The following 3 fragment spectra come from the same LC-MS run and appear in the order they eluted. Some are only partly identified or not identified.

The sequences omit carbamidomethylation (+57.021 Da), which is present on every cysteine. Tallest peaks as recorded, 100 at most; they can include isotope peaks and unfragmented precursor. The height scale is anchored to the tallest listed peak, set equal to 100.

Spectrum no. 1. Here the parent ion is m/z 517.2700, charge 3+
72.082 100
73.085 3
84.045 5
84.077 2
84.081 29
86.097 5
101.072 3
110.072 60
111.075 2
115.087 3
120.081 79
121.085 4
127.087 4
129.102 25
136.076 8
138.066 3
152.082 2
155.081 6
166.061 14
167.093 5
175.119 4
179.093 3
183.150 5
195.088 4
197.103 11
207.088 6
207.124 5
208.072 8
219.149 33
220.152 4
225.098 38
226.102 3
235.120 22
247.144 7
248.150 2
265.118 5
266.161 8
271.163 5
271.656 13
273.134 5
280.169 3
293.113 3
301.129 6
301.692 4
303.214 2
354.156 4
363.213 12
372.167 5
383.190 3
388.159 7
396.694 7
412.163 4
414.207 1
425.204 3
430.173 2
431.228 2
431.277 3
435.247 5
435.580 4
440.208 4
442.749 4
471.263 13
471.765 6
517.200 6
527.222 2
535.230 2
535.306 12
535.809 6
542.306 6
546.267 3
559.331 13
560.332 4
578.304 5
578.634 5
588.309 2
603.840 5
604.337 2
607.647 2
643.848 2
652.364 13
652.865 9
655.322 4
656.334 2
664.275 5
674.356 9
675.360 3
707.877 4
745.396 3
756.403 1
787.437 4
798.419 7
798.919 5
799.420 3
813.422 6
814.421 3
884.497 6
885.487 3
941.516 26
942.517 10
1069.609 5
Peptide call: no peptide assigned

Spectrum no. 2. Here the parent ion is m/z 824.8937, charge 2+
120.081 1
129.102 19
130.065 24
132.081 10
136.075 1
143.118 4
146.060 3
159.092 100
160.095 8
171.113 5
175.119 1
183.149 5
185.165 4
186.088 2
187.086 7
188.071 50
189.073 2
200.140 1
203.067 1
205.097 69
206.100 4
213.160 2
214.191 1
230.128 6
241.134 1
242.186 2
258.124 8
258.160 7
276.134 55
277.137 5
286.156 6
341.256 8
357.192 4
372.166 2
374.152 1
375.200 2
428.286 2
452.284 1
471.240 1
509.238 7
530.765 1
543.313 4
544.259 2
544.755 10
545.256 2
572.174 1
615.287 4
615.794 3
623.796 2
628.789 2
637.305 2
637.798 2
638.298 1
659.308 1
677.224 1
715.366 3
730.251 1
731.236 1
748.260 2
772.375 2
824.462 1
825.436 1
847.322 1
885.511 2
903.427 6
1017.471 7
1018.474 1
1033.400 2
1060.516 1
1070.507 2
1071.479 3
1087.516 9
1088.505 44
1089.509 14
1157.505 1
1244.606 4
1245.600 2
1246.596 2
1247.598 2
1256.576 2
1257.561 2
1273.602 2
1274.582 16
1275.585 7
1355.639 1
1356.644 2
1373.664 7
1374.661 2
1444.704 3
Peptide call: unassigned

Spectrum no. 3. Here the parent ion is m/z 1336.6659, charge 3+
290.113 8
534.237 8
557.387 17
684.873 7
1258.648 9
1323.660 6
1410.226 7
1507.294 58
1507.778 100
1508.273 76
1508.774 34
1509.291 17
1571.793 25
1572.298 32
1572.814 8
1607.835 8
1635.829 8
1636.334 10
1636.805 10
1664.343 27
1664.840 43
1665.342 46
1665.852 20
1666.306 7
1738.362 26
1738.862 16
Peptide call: unidentified

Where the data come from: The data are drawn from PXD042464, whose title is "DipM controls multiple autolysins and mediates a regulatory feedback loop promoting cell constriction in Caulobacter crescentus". Material from Caulobacter vibrioides was analysed. Sample details: strain: NA1000 derivative; material: cells; extract: anti-FLAG co-immunoprecipitation after formaldehyde crosslinking. The digest was prepared with trypsin. MS/MS on Q Exactive Plus, fragmentation by HCD.